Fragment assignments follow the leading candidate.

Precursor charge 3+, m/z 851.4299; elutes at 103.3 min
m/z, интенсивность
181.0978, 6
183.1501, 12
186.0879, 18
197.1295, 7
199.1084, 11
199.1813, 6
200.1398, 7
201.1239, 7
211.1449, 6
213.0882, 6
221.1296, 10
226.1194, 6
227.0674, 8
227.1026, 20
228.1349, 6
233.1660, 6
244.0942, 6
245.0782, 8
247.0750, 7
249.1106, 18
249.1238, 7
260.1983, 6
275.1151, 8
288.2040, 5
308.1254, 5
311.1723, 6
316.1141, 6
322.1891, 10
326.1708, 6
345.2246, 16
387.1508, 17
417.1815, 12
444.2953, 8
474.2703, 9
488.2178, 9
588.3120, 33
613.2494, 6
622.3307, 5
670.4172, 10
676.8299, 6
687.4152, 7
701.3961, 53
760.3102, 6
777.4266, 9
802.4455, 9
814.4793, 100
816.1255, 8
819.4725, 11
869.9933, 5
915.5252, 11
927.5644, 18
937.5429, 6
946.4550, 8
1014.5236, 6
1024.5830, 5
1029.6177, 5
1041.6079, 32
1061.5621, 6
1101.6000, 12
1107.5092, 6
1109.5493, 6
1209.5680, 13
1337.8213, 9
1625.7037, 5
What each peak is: 288.2040 y(2), 345.2246 y(3), 474.2703 y(4), 588.3120 y(5), 701.3961 y(6), 814.4793 y(7), 927.5644 y(8), 1041.6079 y(9), 387.1508 b(4), 613.2494 b(6), 760.3102 b(7), 1625.7037 b(14), 1024.5830 y(9)-NH3, 199.1084 int. PE-CO, 200.1398 int. NI-CO, 213.0882 int. DP, 221.1296 int. TF-CO, 227.0674 int. ED-H2O, 227.1026 int. PE, 228.1349 int. NI, 244.0942 int. NE, 245.0782 int. ED, 249.1238 int. TF, 316.1141 int. AED
Top candidate: AAEDPEFE[Dehydrated]TFYTKNILLNEGIR, probability 35%; else AAEDPEFETFYT[Dehydrated]KNILLNEGIR, probability 10%; else AAEDPEFET[Dehydrated]FYTKNILLNEGIR, probability 10%
These differ only in where the modification sits.

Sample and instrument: Material from Chlamydomonas reinhardtii was analysed. The study examines how the LHC-like protein LHL4, induced by UV-B and blue light photoreceptor signalling in Chlamydomonas reinhardtii, protects photosystem II under light stress. Crosslinking mass spectrometry was applied to LHL4-containing blue native gel bands from thylakoids to map its interaction with monomeric photosystem II core complexes. Digestion protease: trypsin. The mass spectrometer used for acquisition was Orbitrap Exploris 480.